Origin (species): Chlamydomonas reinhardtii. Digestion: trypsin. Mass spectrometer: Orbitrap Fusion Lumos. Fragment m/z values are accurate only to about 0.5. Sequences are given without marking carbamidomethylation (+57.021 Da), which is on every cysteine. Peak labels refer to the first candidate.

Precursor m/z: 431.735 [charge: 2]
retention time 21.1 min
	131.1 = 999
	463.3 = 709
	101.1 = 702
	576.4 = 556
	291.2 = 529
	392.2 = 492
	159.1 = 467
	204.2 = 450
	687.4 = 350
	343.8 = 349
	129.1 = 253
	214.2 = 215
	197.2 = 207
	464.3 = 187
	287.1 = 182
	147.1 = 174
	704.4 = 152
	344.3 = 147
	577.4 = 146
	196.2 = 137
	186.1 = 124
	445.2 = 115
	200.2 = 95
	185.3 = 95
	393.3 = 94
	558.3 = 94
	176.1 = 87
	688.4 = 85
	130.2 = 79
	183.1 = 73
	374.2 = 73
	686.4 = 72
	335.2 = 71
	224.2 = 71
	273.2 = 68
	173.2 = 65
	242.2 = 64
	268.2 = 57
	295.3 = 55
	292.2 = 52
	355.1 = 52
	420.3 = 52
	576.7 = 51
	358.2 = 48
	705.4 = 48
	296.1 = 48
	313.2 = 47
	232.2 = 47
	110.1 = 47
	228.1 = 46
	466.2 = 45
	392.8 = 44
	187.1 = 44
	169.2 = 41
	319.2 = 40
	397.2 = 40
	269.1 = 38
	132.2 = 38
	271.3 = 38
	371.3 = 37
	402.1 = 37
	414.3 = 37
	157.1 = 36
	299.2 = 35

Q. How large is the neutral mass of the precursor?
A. M = (m/z − 1.00728) × 2 = 861.455 Da.

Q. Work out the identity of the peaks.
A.
  129.1 y1-18
  131.1 a2
  147.1 y1
  159.1 b2
  186.1 y2-18
  204.2 y2
  232.2 y5^2
  273.2 y3-18
  287.1 b3
  291.2 y3
  374.2 y4-18
  392.2 y4
  445.2 y5-18
  463.3 y5
  464.3 y5 M+1
  558.3 y6-18
  576.4 y6
  686.4 y7-18
  687.4 y7-17
  688.4 y7-17 M+1
  704.4 y7
  705.4 y7 M+1

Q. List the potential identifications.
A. SAQIATSGK
Reliability: 99%
Other contenders: none in contention

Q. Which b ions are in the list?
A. b2 and b3.

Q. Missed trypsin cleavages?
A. There are none.

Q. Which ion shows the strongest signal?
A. The peak at m/z 131.1 is assigned to a2, which represents the first 2 residues (SA), charge 1+, minus CO.

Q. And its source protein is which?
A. Uncharacterized protein (CHLRE_02g143367v5, A0A2K3E4J9), residues 6 to 14.